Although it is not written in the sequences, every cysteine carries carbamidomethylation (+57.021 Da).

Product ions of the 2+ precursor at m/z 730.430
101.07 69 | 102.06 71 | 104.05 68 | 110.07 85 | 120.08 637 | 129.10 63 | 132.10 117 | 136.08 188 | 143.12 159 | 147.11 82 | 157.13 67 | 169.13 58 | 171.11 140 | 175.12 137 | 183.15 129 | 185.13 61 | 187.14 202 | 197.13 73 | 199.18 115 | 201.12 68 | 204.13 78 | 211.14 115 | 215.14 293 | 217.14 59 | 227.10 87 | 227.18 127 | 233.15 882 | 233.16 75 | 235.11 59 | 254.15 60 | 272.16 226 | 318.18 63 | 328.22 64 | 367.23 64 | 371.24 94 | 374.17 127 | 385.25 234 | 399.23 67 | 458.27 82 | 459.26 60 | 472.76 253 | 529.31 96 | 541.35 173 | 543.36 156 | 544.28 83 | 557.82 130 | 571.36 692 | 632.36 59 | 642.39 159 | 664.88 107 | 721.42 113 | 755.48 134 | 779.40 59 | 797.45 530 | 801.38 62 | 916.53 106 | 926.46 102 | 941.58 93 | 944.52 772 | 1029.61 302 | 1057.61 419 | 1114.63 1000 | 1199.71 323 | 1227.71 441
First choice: RSTILPEFIGLTI
P(correct): 0.99
Elemental formula: C68H114N16O19
Intensity explained: 79%
Cleavages seen: 8 of 12
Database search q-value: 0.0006
Species: Cupriavidus necator
Peptide ends: one end was not made by the enzyme
Identified fragments: imm(E) at 102.06 | imm(F) at 120.08 | y(1) at 132.10 | int IG-CO at 143.12 | int IG at 171.11 | int LP-CO at 183.15 | int IL-CO at 199.18 | int LP at 211.14 | y(2)-H2O at 215.14 | int PE at 227.10 | int IL at 227.18 | y(2) at 233.15 | int GLT-H2O at 254.15 | int GLT at 272.16 | int FIG at 318.18 | y(3)-H2O at 328.22 | int PEF at 374.17 | y(4)-H2O at 385.25 | b(7)++ at 399.23 | b(4) at 458.27 | b(8)++ at 472.76 | b(9)++ at 529.31 | a(5) at 543.36 | int PEFIG at 544.28 | b(10)++ at 557.82 | b(5) at 571.36 | b(12)++ at 664.88 | parent-H2O++ at 721.42 | b(7) at 797.45 | a(8) at 916.53 | b(8) at 944.52 | a(9) at 1029.61 | b(9) at 1057.61 | b(10) at 1114.63 | a(11) at 1199.71 | b(11) at 1227.71

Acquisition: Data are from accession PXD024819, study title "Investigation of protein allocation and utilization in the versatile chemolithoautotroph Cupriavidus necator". The sample is from Cupriavidus necator H16. Recorded for this sample: strain: H16 (DSM 428); genome: GCA_000009285.2; material: whole cells; setting: chemostat steady state; medium: minimal medium, ammonium limitation (fructose carbon source); dilution rate: 0.25 per hour. Digestion was done with trypsin. Mass spectrometer Q Exactive HF, fragmentation HCD.